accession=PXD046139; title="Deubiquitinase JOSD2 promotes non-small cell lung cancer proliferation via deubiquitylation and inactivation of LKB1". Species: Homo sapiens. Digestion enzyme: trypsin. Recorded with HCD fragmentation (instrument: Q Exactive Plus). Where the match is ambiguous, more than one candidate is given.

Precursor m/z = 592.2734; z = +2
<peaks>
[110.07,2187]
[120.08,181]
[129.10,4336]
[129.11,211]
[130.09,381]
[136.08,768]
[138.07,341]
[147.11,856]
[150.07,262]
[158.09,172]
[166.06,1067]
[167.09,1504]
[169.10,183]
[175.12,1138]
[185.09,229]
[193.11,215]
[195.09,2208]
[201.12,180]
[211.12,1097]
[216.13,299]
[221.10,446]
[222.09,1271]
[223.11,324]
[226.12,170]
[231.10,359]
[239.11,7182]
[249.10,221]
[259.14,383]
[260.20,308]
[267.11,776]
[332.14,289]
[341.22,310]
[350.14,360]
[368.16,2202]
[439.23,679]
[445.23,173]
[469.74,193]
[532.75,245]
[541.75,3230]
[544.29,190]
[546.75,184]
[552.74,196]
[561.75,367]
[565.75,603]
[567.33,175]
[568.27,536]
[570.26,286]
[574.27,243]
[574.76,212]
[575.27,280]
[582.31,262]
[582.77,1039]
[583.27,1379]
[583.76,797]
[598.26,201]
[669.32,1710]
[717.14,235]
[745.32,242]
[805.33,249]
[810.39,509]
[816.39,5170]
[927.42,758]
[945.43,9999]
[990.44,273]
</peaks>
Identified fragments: {"y1": 175.12, "y3": 439.23, "y4": 568.27, "y5": 669.32, "y6": 816.39, "y7": 945.43, "y8^2": 541.75, "b2": 239.11, "b3": 368.16, "y1-NH3": 158.09, "y2-NH3": 259.14, "y7-H2O": 927.42, "y8-H2O^2": 532.75, "b2-H2O": 221.10, "b3-H2O": 350.14, "b5-H2O": 598.26, "a2": 211.12, "p-H2O^2": 583.27, "p-NH3^2": 583.76, "internal TE": 231.10, "internal HE": 267.11, "imm. H": 110.07, "imm. F": 120.08, "imm. R": 129.11, "imm. Y": 136.08}
Ranked matches:
1. THEFTEYTR | 0.99
Calculated monoisotopic mass: 1182.5306 Da | Precursor mass error: +1.4 ppm | Cleavages seen: 7 of 8 | Protein: Zinc finger protein 711 (ZNF711, Q9Y462) | Position in protein: 445-453 | Measured neutral mass: 1182.532 Da | Order not fixed by the main ion series: Y7-T8